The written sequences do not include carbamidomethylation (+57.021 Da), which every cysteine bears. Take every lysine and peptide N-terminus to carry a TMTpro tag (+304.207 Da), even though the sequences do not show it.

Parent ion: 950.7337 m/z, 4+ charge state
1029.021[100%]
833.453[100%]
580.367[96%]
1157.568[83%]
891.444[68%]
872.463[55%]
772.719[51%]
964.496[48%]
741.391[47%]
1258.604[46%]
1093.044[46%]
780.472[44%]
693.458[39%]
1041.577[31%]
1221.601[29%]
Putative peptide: EKLCY(ph)VALDFEQEMATAASSSSLEK
Chance of being right: 0.90
Calculated monoisotopic mass: 3798.8919 Da
Mass error: +3.6 ppm
Intensity explained: 77%
Bonds covered: 11 of 24
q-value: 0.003
Observed mass: 3798.906 Da
Ions assigned:
1029.021	b(11) 2+
833.453	b(8) 2+
580.367	y(2)
1157.568	b(13) 2+
964.496	b(10) 2+
741.391	b(6) 2+
1258.604	b(15) 2+
1093.044	b(12) 2+
780.472	y(4)
693.458	y(3)
1041.577	y(7)

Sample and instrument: Organism: Homo sapiens. Experimental condition: strain: Cuto28 (ROS1 fusion lung adenocarcinoma cell line); material: cells. Enzymatic digestion was performed using trypsin. Spectra from Q Exactive.